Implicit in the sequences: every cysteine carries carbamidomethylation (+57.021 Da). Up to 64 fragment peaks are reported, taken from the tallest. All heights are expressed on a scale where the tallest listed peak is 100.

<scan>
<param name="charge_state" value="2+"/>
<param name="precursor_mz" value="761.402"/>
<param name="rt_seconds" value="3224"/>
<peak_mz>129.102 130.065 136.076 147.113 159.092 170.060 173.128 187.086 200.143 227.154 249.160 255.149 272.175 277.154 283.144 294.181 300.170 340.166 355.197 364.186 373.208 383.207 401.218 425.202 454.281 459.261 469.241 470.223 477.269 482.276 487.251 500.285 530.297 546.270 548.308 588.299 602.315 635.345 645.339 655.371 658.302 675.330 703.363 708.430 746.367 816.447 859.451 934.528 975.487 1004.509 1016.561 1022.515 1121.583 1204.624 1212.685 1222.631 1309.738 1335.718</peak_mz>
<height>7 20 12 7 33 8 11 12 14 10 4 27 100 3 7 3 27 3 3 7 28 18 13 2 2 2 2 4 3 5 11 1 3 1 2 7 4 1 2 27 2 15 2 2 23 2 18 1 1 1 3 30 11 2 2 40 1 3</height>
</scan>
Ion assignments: {"y1+": 147.113, "y3+": 373.208, "y4+": 487.251, "y5+": 588.299, "y6+": 675.330, "y7+": 746.367, "y8+": 859.451, "y9+": 1022.515, "y10+": 1121.583, "y11+": 1222.631, "y12+": 1335.718, "b2+": 300.170, "b3+": 401.218, "b4+": 500.285, "y1-H2O+": 129.102, "y3-H2O+": 355.197, "y4-H2O+": 469.241, "y4-NH3+": 470.223, "y6-NH3+": 658.302, "y9-H2O+": 1004.509, "y11-H2O+": 1204.624, "b3-H2O+": 383.207, "b4-H2O+": 482.276, "b5-H2O+": 645.339, "a2+": 272.175, "internal YL-CO": 249.160, "internal YL": 277.154, "internal TVY": 364.186, "internal ITVY": 477.269, "imm Y": 136.076, "imm W": 159.092}
Likeliest peptide: WITVYLASTNPEK
Match probability: 0.99
Modifications: none
Formula: C71H108N16O21
Calculated mass: 1520.7875 Da
Cleavages seen: 11 of 12
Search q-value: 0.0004

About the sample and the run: Taxon: Capra hircus. Recorded for this sample: material: rumen fluid. The digesting enzyme was trypsin. MS used: Q Exactive HF.